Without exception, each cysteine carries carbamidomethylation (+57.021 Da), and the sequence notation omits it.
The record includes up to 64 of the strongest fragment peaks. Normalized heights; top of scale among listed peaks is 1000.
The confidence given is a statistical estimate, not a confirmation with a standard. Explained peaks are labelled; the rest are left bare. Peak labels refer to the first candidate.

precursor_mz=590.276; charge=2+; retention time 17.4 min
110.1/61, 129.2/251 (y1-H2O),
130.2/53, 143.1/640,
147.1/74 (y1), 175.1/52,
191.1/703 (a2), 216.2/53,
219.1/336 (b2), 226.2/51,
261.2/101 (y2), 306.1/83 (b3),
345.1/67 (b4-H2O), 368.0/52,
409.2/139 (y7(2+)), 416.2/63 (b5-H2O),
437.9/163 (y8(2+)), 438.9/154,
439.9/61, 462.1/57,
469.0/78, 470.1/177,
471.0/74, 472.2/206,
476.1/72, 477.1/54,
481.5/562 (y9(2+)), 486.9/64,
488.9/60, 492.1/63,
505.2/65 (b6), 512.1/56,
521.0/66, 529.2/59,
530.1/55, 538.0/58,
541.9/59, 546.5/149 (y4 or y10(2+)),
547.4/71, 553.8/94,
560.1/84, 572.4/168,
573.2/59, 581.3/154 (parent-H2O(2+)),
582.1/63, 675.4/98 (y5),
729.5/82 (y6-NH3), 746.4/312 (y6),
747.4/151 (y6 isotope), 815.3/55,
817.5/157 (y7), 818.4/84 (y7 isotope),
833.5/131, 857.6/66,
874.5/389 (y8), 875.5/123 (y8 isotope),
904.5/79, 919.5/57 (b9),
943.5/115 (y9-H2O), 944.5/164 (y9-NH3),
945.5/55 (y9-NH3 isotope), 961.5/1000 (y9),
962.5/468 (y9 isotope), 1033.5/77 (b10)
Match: SMSGAAERENK
Confidence: 0.99
Modifications: none
Elemental formula: C45H78N16O19S
Calculated monoisotopic mass: 1178.5350 Da
Matched intensity: 65%
Backbone bonds with an ion: 7 of 10
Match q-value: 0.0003
Source protein: Prokaryotic-type class I peptide chain release factors domain-containing protein (Tb10.70.7440, Q38CG3)
Location: 142-152
Measured neutral mass: 1178.537 Da

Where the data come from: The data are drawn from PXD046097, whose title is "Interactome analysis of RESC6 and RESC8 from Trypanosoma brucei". The specimen is from Trypanosoma brucei. Experimental condition: strain: procyclic form 29-13; material: mitochondrial extract; extract: streptavidin pulldown of biotinylated proteins; genotype: RESC6-TurboID, RESC14 RNAi. Cleaved with trypsin. Mass spectrometer: Orbitrap Fusion Lumos. Fragmentation method: HCD. Fragment tolerance: 0.5 m/z.